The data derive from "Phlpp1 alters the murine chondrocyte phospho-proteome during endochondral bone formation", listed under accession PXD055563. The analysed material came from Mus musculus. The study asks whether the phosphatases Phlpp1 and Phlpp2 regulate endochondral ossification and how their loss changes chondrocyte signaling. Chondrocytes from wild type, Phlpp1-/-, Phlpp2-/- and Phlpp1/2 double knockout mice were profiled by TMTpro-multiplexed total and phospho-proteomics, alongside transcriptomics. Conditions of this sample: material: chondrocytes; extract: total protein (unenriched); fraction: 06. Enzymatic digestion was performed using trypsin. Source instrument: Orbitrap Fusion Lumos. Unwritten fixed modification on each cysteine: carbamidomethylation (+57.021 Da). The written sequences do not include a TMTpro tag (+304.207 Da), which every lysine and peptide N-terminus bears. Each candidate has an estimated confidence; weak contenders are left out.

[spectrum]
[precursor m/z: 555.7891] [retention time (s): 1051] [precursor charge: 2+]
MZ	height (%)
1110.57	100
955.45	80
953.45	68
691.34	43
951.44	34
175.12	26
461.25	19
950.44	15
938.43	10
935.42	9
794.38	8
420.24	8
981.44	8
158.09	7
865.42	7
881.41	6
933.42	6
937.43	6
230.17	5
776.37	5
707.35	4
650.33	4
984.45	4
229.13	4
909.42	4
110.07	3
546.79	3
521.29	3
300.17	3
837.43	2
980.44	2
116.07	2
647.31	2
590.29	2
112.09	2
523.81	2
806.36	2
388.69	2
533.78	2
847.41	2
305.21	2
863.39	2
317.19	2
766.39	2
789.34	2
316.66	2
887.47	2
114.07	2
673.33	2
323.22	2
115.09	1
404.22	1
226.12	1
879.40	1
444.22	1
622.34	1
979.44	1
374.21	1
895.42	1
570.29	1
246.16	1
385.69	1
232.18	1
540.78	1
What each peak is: 175.12 [y1 +R], 246.16 [y2 +A], 317.19 [y3 +A], 404.22 [y4 +S], 461.25 [y5 +G], 590.29 [y6 +E], 691.34 [y7 +T], 420.24 [b1 +D], 521.29 [b2 +T], 650.33 [b3 +E], 707.35 [b4 +G], 794.38 [b5 +S], 865.42 [b6 +A], 158.09 [y1-17], 229.13 [y2-17], 300.17 [y3-17], 444.22 [y5-17], 673.33 [y7-18], 776.37 [b5-18], 847.41 [b6-18], 622.34 [a3], 766.39 [a5], 837.43 [a6], 546.79 [prec-18^2], 1110.57 [prec], 112.09 [Imm-R-17], 305.21 [cleaved tag]
Plausible peptides: {"DTEGSAAR": 0.99}
Mass error: -0.1 ppm | Cleavages seen: 7 of 7 | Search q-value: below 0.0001 | From protein: Integrator complex subunit 4 (Ints4, Q8CIM8) | Protein positions: 188-195 | Organism: Mus musculus | Neutral mass: 1109.564 Da